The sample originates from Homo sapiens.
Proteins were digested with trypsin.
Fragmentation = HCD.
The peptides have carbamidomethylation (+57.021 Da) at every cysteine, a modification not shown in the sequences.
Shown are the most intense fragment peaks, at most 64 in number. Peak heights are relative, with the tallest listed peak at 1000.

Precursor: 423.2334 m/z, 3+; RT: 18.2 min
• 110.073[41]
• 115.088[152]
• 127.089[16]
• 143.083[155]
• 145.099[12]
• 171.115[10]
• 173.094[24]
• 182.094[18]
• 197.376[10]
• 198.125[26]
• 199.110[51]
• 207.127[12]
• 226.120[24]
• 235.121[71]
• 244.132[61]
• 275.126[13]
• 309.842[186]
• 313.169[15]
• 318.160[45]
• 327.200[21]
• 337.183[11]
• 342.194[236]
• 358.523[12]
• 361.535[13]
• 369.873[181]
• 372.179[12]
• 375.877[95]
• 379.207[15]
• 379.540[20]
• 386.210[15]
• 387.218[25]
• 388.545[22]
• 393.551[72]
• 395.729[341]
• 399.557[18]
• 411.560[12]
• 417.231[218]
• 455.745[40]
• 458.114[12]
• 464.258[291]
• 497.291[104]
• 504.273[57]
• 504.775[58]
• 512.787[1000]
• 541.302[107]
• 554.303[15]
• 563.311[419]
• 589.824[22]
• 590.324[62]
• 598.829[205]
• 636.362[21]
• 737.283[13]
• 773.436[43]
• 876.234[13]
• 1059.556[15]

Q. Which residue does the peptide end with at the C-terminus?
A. R, arginine.

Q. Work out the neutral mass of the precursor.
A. The m/z less the proton mass (1.00728), all multiplied by 3, is 1266.678 Da.

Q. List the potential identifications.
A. {"AATPHHRPQPR": "99%"}

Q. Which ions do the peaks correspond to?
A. 110.073: imm(H), 115.088: a2, 143.083: b2, 145.099: internal AT-CO, 171.115: internal TP-CO, 173.094: internal AT, 199.110: internal TP, 207.127: internal PH-CO, 226.120: b3-H2O, 235.121: internal PH, 244.132: b3, 275.126: internal HH, 327.200: y5++, 342.194: y8+++, 372.179: internal PHH, 375.877: y9+++, 386.210: b7++, 387.218: y6-NH3++, 395.729: y6++, 399.557: y10+++, 417.231: p-H2O+++, 455.745: y7-NH3++, 464.258: y7++, 497.291: y4, 504.273: y8-NH3++, 504.775: y8-NH3++ M+1, 512.787: y8++, 554.303: y9-H2O++, 563.311: y9++, 589.824: y10-H2O++, 598.829: y10++, 636.362: y5-NH3